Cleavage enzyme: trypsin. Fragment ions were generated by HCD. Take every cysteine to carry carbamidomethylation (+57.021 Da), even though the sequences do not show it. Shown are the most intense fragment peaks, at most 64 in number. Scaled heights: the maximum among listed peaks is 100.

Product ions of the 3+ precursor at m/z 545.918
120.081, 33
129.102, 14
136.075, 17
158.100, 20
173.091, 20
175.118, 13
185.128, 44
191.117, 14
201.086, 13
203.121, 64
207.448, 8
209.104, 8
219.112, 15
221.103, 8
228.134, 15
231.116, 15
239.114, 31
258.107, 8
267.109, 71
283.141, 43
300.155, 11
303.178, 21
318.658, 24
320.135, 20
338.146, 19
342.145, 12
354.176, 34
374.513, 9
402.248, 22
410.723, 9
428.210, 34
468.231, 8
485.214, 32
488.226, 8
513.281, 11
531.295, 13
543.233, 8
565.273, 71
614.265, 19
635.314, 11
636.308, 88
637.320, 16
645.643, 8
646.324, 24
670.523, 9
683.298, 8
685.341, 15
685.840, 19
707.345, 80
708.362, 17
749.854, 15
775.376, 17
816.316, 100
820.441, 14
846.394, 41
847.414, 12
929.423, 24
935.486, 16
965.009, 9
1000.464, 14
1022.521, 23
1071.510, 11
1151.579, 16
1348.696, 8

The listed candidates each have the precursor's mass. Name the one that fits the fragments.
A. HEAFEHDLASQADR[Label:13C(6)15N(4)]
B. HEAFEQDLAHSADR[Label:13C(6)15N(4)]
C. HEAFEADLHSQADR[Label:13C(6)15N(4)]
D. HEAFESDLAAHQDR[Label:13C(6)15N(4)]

D.

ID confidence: high, 99%
Marked peaks: 185.128 (y1), 300.155 (y2), 428.210 (y3), 565.273 (y4), 283.141 (y4++), 636.308 (y5), 318.658 (y5++), 707.345 (y6), 354.176 (y6++), 820.441 (y7), 410.723 (y7++), 468.231 (y8++), 685.341 (y12++), 749.854 (y13++), 267.109 (b2), 338.146 (b3), 485.214 (b4), 614.265 (b5), 816.316 (b7), 929.423 (b8), 1000.464 (b9), 320.135 (b3-H2O), 683.298 (b6-H2O), 342.145 (b6-H2O++), 239.114 (a2), 173.091 (int(EA-CO)), 191.117 (int(AF-CO)), 201.086 (int(EA)), 209.104 (int(AH)), 219.112 (int(AF)), 120.081 (imm F), 637.320 (y5 13C), 685.840 (y12++ 13C)